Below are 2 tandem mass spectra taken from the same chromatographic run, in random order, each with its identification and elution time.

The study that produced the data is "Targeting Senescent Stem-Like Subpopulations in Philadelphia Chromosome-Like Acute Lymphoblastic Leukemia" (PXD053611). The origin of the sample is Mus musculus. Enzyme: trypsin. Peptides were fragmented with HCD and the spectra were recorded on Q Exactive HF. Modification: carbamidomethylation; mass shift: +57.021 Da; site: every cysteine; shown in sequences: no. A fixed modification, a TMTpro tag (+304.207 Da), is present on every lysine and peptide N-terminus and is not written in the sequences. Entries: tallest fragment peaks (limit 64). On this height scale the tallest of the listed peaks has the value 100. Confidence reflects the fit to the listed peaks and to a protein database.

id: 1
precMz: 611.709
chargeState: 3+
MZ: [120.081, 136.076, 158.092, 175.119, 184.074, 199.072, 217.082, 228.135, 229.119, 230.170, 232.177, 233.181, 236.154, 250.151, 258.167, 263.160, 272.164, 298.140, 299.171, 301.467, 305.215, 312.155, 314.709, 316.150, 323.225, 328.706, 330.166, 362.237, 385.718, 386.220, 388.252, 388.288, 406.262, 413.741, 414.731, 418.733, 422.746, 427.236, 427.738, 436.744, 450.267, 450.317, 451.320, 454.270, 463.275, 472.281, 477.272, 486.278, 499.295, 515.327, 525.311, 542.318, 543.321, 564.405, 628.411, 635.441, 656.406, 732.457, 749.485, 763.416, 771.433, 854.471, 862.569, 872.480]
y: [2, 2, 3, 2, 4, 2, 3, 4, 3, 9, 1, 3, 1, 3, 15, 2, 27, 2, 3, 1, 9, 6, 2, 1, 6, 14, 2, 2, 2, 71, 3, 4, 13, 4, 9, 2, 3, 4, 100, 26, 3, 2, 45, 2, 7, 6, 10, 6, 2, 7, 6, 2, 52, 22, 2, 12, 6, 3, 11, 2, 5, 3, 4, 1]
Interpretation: THIDTVINALK, 0.99
Peak labels:
mz,ion
199.072,int(DT-H2O)
217.082,int(DT)
228.135,int(IN)
229.119,int(ID)
263.160,b2-H2O++
272.164,b2++
298.140,int(DTV-H2O)
299.171,int(INA)
305.215,tag ion
312.155,int(IDT-H2O)
316.150,int(DTV)
328.706,b3++
330.166,int(IDT)
386.220,b4++
406.262,b1+
427.738,b5-H2O++
436.744,b5++
451.320,y1+
477.272,b6-H2O++
486.278,b6++
515.327,a2+
525.311,b2-H2O+
543.321,b2+
564.405,y2+
628.411,a3+
635.441,y3+
656.406,b3+
732.457,y4-NH3+
749.485,y4+
771.433,b4+
854.471,b5-H2O+
862.569,y5+
872.480,b5+
Eluted at 98.4 min

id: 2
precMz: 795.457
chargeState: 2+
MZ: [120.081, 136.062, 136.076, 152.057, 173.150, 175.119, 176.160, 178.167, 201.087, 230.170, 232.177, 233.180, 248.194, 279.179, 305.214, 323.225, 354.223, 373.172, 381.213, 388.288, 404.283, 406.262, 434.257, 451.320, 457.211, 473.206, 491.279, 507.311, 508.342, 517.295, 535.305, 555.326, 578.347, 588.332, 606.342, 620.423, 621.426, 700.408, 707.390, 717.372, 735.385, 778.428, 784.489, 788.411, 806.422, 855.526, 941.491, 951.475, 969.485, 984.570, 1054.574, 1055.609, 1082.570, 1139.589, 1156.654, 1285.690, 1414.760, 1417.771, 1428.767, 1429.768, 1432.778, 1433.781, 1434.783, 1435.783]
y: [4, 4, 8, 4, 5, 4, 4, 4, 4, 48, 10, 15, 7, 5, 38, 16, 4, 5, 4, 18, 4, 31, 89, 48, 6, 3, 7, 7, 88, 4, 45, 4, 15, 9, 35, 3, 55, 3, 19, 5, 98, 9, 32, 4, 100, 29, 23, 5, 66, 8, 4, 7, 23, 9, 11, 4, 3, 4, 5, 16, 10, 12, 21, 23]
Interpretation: ETAEAYLGK, 0.99
Peak labels:
mz,ion
136.076,imm Y
201.087,int(AE)
305.214,tag ion
373.172,int(TAEA)
406.262,a1+
434.257,b1+
451.320,y1+
507.311,a2+
508.342,y2+
517.295,b2-H2O+
535.305,b2+
578.347,a3+
588.332,b3-H2O+
606.342,b3+
621.426,y3+
707.390,a4+
717.372,b4-H2O+
735.385,b4+
778.428,a5+
784.489,y4+
788.411,b5-H2O+
806.422,b5+
855.526,y5+
941.491,a6+
951.475,b6-H2O+
969.485,b6+
984.570,y6+
1054.574,a7+
1055.609,y7+
1082.570,b7+
1139.589,b8+
1156.654,y8+
Eluted at 62.1 min